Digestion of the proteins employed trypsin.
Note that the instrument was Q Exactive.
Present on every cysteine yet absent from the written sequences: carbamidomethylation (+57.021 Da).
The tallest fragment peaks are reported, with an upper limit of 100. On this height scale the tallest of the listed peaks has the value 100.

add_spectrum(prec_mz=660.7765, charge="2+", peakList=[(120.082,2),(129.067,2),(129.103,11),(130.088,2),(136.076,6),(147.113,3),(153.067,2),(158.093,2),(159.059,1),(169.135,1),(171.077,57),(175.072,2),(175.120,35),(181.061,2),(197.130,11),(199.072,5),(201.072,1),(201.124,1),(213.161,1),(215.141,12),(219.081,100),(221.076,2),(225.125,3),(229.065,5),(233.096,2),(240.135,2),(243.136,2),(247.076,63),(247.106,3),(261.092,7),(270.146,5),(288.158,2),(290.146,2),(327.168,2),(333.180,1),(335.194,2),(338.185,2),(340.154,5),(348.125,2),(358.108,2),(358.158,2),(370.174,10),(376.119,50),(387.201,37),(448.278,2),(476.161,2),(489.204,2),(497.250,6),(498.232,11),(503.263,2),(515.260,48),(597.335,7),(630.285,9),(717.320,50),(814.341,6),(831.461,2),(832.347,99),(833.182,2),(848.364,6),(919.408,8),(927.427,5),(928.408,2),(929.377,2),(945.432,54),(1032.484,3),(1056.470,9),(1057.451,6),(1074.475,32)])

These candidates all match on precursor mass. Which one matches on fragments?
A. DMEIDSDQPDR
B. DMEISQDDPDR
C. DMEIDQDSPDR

A fits best. Ion matches (b and y): 12 for A, 9 for B and 10 for C.

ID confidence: 99%
Peak assignments:
175.12	y1
290.15	y2
387.20	y3
515.26	y4
630.29	y5
717.32	y6
832.35	y7
945.43	y8
1074.48	y9
247.08	b2
376.12	b3
489.20	b4
158.09	y1-NH3
370.17	y3-NH3
497.25	y4-H2O
498.23	y4-NH3
814.34	y7-H2O
927.43	y8-H2O
928.41	y8-NH3
1056.47	y9-H2O
1057.45	y9-NH3
229.07	b2-H2O
358.11	b3-H2O
219.08	a2
348.13	a3
215.14	internal-EI-CO
225.13	internal-EI-H2O
233.10	internal-ME-CO
243.14	internal-EI
261.09	internal-ME